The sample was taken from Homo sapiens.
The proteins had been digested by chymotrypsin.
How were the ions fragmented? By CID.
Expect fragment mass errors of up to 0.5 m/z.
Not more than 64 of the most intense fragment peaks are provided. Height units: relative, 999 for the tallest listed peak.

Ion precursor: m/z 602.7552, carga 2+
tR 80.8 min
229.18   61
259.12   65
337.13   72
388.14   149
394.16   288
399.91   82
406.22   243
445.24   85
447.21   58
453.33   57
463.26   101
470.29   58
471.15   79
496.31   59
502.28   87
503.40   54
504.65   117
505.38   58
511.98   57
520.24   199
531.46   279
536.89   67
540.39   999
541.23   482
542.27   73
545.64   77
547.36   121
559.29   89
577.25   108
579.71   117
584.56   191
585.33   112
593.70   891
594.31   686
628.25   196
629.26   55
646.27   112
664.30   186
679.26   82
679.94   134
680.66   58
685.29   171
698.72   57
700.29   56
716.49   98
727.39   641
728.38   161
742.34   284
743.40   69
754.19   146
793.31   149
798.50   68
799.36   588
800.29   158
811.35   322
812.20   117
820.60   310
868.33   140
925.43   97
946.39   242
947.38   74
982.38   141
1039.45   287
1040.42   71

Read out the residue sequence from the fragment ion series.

For the precursor at m/z 602.7552 in charge state 2+, the neutral mass is 1203.496 Da.

From the C-terminus, the y series, with water plus one proton (19.018) as its origin:
y? 337.13: +318.11 = a gap of unknown composition
y? 394.16: +57.03 = G
y? 628.25: +234.09 = possibly A + Y, or F + S, or H + P, or M(+15.99) + S
y? 685.29: +57.04 = G
y? 742.34: +57.05 = G
y? 799.36: +57.02 = G
y? 946.39: +147.03 = F
What remains between the final y ion and the whole peptide (MH+)? 258.11 = maybe E + E

b ladder as read from the N-terminus, with a proton (1.007) as the base:
b? 259.12: +258.11 = maybe E + E
b? 406.22: +147.10 = F
b? 463.26: +57.04 = G
b? 520.24: +56.98 = G
b? 577.25: +57.01 = G
b? 664.30: +87.05 = S
b? 811.35: +147.05 = F
b? 868.33: +56.98 = G
b? 925.43: +57.10 = G
b? 982.38: +56.95 = G
b? 1039.45: +57.07 = G
The whole peptide (MH+ - H2O) lies 147.04 above the last b ion, matching F

So far the sequence reads <258.11>FGGGSFGGGGF, with masses in place of the unread parts.

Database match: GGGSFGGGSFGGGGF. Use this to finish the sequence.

GGGS accounts for the 258.11 gap (calc. 258.096).
Whole peptide: calculated 1203.495 Da, measured 1203.496.

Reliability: 0.99
Identified fragments:
259.12  b4
337.13  y4
388.14  b5-H2O
394.16  y5
406.22  b5
445.24  b6-H2O
463.26  b6
502.28  b7-H2O
520.24  b7
559.29  b8-H2O
577.25  b8
593.70  precursor-H2O(2+)
628.25  y7
629.26  y7 isotope
646.27  b9-H2O
664.30  b9
685.29  y8
742.34  y9
743.40  y9 isotope
793.31  b10-H2O
799.36  y10
800.29  y10 isotope
811.35  b10
812.20  b10 isotope
868.33  b11
925.43  b12
946.39  y11
947.38  y11 isotope
982.38  b13
1039.45  b14
1040.42  b14 isotope